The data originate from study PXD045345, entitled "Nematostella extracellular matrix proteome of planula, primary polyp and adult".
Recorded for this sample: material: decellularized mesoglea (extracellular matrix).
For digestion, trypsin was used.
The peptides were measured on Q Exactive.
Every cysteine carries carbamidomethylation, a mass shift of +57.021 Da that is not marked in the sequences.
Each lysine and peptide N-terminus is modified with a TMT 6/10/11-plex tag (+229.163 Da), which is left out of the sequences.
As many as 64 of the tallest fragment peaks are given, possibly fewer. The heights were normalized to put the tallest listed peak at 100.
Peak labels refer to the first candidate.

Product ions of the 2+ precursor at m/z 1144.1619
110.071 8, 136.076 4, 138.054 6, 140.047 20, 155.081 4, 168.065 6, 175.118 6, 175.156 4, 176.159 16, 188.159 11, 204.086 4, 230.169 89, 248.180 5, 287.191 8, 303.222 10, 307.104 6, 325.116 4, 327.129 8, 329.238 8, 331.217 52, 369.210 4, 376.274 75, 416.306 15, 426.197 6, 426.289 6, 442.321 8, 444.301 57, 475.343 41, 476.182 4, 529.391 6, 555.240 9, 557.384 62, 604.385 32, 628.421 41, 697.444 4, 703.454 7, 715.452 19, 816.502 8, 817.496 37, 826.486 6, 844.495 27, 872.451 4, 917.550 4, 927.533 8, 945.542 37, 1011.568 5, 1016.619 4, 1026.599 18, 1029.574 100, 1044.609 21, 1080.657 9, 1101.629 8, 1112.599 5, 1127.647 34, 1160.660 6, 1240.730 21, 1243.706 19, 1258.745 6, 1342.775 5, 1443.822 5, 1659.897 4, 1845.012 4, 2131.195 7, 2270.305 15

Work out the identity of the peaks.
376.274 = y1 +K, 475.343 = y2 +V, 604.385 = y3 +E, 703.454 = y4 +V, 817.496 = y5 +N, 1029.574 = y7 +PD, 1243.706 = y9 +TI, 1342.775 = y10 +V, 1443.822 = y11 +T, 1659.897 = y13 +SE, 331.217 = b1 +T, 444.301 = b2 +I, 557.384 = b3 +L, 628.421 = b4 +A, 715.452 = b5 +S, 844.495 = b6 +E, 945.542 = b7 +T, 1044.609 = b8 +V, 1258.745 = b10 +TI, 1011.568 = y7-H2O, 426.289 = b2-H2O, 697.444 = b5-H2O, 826.486 = b6-H2O, 927.533 = b7-H2O, 1026.599 = b8-H2O, 1127.647 = b9-H2O, 1240.730 = b10-H2O, 303.222 = a1, 416.306 = a2, 529.391 = a3, 816.502 = a6, 917.550 = a7, 1016.619 = a8, 327.129 = int. PDN, 426.197 = int. PDNV, 555.240 = int. PDNVE, 230.169 = whole tag

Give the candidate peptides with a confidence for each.
TILASETVTIPDNVEVK
Chance of being right: 0.99
Close rivals: none

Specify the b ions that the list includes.
b1, b2, b3, b4, b5, b6, b7, b8 and b10.

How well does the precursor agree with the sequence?
The calculated m/z comes out at 1144.1617, for an error of +0.2 ppm.